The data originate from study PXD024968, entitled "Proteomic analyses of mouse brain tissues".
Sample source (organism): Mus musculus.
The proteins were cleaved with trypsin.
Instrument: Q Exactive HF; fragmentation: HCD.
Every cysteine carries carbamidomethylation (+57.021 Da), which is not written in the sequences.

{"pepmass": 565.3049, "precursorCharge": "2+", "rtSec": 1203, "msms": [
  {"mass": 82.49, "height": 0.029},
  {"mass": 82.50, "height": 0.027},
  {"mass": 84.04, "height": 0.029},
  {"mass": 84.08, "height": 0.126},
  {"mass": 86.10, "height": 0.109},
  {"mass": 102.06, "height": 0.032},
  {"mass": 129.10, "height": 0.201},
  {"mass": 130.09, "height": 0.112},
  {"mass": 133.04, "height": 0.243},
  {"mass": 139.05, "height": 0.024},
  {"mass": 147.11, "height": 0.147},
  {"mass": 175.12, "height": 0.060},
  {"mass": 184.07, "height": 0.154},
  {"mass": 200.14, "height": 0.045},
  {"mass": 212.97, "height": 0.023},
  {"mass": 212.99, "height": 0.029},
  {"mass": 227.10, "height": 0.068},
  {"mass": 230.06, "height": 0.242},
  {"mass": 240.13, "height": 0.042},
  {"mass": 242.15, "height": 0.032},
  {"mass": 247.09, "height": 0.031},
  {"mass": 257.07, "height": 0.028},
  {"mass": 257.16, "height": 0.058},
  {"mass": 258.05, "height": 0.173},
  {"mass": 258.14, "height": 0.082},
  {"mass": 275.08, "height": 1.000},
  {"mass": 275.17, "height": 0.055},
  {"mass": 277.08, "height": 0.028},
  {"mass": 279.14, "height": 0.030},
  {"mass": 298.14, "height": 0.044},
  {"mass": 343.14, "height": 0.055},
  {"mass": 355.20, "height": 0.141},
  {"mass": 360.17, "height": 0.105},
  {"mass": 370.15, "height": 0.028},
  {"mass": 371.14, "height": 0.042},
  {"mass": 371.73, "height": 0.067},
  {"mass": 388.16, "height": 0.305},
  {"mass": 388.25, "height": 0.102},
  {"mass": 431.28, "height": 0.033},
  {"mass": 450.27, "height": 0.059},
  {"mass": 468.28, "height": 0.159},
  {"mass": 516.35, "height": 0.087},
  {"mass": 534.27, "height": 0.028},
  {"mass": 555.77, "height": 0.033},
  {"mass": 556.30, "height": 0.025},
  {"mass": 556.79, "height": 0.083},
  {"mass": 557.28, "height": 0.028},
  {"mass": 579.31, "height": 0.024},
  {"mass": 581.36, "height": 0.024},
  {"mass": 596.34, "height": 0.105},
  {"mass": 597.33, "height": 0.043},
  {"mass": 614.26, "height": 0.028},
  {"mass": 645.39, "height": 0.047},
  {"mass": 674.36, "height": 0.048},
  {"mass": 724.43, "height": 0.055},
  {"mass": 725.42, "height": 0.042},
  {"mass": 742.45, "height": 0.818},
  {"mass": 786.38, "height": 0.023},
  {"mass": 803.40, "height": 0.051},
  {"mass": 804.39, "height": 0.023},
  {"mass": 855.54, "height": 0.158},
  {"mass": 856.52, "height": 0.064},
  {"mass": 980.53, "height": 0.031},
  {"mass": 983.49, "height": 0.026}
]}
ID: CNLPEKLQK
ID confidence: very high
Mass error: -0.8 ppm; Backbone bonds with an ion: 7 of 8; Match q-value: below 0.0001; Protein match: Titin (Ttn, A2ASS6); Location: 21427-21435; Taxon: Mus musculus; Precursor neutral mass: 1128.595 Da
Labelled peaks: 84.04: E-H2O immonium | 84.08: K-NH3 immonium | 86.10: L/I immonium | 102.06: E immonium | 129.10: y1-H2O | 130.09: y1-NH3 | 133.04: a1 | 147.11: y1 | 227.10: int. PE | 242.15: int. LQ | 247.09: a2 | 257.07: b2-H2O | 257.16: y2-H2O | 258.05: b2-NH3 | 258.14: y2-NH3 | 275.08: b2 | 275.17: y2 | 355.20: int. PEK | 360.17: a3 | 370.15: b3-H2O | 371.14: b3-NH3 | 371.73: y6++ | 388.16: b3 | 388.25: y3 | 468.28: int. LPEK | 516.35: y4 | 556.30: prec-H2O++ | 556.79: prec-NH3++ | 596.34: int. PEKLQ | 614.26: b5 | 645.39: y5 | 724.43: y6-H2O | 725.42: y6-NH3 | 742.45: y6 | 983.49: b8